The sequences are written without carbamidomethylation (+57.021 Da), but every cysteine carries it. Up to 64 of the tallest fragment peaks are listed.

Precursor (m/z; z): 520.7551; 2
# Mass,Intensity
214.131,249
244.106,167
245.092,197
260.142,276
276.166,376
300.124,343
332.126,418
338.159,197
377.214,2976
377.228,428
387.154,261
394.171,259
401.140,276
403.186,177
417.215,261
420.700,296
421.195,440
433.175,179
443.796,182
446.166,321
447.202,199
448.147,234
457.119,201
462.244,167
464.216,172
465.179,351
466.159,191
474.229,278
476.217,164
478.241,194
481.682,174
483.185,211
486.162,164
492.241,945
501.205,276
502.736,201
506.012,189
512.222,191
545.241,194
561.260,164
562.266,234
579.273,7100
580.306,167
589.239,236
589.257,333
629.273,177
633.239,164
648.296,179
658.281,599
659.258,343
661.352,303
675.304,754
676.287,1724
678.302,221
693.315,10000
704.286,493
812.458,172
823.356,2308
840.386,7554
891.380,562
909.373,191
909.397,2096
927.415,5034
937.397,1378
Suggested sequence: LSFNSDTTR, probability 0.99
Monoisotopic mass: 1039.4934 Da
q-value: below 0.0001
Taxon: Caulobacter vibrioides
Precursor neutral mass: 1039.496 Da
Fragment assignments: 693.32 = y6, 840.39 = y7, 579.27 = y5, 927.42 = y8, 377.21 = y3, 823.36 = y7-NH3, 909.40 = y8-H2O, 676.29 = y6-NH3, 492.24 = y4, 675.30 = y6-H2O, 276.17 = y2, 420.70 = y7++, 474.23 = y4-H2O, 338.16 = y6-H2O++, 464.22 = y8++, 561.26 = y5-H2O

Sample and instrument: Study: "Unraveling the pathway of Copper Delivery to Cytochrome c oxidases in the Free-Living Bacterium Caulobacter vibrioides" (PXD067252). The material is from Caulobacter vibrioides NA1000. Experimental condition: strain: NA1000; material: whole cells. Cleavage enzyme: trypsin. Which instrument? timsTOF Pro.